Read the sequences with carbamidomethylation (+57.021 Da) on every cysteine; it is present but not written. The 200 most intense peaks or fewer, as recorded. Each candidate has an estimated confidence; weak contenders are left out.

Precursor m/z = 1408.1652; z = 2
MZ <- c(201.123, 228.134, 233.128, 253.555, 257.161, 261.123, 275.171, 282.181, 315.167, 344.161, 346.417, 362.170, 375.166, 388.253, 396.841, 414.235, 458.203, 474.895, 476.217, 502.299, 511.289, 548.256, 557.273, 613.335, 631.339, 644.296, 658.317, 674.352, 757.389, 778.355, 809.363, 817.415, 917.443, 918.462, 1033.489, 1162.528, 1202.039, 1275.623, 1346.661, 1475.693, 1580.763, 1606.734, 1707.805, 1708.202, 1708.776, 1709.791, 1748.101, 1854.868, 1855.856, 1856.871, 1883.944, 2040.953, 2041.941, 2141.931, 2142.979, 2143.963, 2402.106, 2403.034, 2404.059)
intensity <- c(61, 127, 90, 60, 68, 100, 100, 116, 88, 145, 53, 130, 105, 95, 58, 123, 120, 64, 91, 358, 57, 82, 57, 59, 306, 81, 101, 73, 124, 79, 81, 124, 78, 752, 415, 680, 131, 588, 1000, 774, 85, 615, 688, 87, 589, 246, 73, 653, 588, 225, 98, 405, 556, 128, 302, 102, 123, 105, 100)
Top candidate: VSINPYTWFTMEALEDTWENLQK - 99%
Modifications: none | Formula: C129H187N29O40S | Calculated mass: 2814.3211 Da | Precursor error: -1.9 ppm | Share of listed intensity explained: 78% | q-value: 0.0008 | Protein's organism: Nematostella vectensis | Observed mass: 2814.316 Da
Peak assignments:
201.123 → int(SI)
228.134 → int(IN)
233.128 → int(PY-CO)
257.161 → y2-H2O+
261.123 → int(PY)
275.171 → y2+
282.181 → b3-H2O+
315.167 → int(SIN)
344.161 → int(PYT-H2O)
362.170 → int(PYT)
375.166 → int(NPY)
388.253 → y3+
414.235 → b4+
476.217 → int(NPYT)
502.299 → y4+
511.289 → b5+
613.335 → y5-H2O+
631.339 → y5+
674.352 → b6+
757.389 → b7-H2O+
817.415 → y6+
918.462 → y7+
1033.489 → y8+
1162.528 → y9+
1275.623 → y10+
1346.661 → y11+
1475.693 → y12+
1606.734 → y13+
1707.805 → y14+
1854.868 → y15+
1855.856 → y15+ isotope
1856.871 → y15+ 2nd isotope
2040.953 → y16+
2041.941 → y16+ isotope
2402.106 → y19+

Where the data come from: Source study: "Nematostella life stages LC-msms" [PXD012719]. Sample origin: Nematostella vectensis. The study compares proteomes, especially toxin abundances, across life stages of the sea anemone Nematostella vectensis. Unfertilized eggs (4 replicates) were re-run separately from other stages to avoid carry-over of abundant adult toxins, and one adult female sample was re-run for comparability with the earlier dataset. Peptides were generated by digestion with trypsin. Source instrument: Q Exactive. Multiply charged fragments may be listed at their singly charged m/z, since the data were charge-deconvoluted.